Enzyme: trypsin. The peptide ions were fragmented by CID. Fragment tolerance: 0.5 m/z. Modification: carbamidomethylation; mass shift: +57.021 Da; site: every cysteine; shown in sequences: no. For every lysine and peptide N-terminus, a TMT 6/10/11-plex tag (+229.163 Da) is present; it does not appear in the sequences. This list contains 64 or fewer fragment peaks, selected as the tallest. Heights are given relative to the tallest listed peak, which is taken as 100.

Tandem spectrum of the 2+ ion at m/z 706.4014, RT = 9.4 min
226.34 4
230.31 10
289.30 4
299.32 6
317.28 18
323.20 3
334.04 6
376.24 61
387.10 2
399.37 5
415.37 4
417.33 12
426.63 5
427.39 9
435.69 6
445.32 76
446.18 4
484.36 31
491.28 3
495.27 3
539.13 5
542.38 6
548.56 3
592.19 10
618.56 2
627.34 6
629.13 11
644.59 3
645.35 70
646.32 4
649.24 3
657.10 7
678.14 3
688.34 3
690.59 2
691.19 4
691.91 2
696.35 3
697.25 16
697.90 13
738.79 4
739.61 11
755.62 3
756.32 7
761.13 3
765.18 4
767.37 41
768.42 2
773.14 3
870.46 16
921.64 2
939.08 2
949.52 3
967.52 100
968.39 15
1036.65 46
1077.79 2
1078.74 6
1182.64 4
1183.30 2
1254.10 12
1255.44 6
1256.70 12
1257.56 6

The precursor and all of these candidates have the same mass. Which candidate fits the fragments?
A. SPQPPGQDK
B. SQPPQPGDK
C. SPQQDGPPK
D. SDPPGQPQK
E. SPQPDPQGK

Choose B, SQPPQPGDK.

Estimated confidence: 99%
Labelled peaks:
289.30: a1
317.28: b1
323.20: y4++
376.24: y1
417.33: a2
435.69: y6++
445.32: b2
446.18: b2 M+1
484.36: y7++
491.28: y2
542.38: b3
627.34: y4-H2O
645.35: y4
646.32: y4 M+1
697.25: precursor-H2O++
756.32: y5-NH3
767.37: b5
768.42: b5 M+1
870.46: y6
949.52: y7-H2O
967.52: y7
968.39: y7 M+1
1036.65: b8